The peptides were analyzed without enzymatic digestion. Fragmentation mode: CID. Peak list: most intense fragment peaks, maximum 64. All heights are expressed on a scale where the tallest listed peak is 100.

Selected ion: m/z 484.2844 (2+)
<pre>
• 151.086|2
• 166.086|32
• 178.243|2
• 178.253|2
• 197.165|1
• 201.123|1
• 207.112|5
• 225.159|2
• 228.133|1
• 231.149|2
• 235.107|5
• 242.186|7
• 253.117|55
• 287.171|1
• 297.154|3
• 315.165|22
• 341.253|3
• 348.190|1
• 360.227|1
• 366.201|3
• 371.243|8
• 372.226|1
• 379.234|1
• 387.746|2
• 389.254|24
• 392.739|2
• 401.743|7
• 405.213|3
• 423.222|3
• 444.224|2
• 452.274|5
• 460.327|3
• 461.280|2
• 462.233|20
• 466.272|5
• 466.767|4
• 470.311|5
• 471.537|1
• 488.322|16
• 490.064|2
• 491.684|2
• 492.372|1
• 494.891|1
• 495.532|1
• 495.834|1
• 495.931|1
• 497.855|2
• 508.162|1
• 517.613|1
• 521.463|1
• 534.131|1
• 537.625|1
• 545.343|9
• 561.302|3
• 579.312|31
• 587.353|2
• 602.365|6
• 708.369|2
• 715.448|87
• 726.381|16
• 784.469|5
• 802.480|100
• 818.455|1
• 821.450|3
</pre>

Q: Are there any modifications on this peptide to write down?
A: Negative.

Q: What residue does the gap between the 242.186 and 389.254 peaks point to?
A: The residue matching the gap of 147.068 is phenylalanine (F), residue mass 147.068.

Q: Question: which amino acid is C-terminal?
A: The residue is phenylalanine (F).

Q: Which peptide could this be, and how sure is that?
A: KLFVGGLSF
Match probability: 0.99

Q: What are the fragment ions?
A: 166.09 is y1+, 253.12 is y2+, 366.20 is y3+, 423.22 is y4+, 579.31 is y6+, 726.38 is y7+, 242.19 is b2+, 389.25 is b3+, 488.32 is b4+, 545.34 is b5+, 602.37 is b6+, 715.45 is b7+, 802.48 is b8+, 401.74 is b8++, 235.11 is y2-H2O+, 348.19 is y3-H2O+, 405.21 is y4-H2O+, 462.23 is y5-H2O+, 561.30 is y6-H2O+, 708.37 is y7-H2O+, 821.45 is y8-H2O+, 225.16 is b2-NH3+, 371.24 is b3-H2O+, 372.23 is b3-NH3+, 470.31 is b4-H2O+, 784.47 is b8-H2O+, 392.74 is b8-H2O++, 460.33 is a4+, 201.12 is int(LS), 228.13 is int(GGL), 315.17 is int(GGLS), 360.23 is int(LFV)

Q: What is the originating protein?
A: Cold-inducible RNA-binding protein (CIRBP, Q14011), residues 7 to 15.

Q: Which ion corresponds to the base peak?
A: The ion b8+ gives the peak at m/z 802.480; it corresponds to the first 8 residues (KLFVGGLS), charge 1+.

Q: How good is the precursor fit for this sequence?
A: A theoretical m/z of 484.2842 puts the error at +0.4 ppm.

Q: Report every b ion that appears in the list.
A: b2, b3, b4, b5, b6, b7 and b8.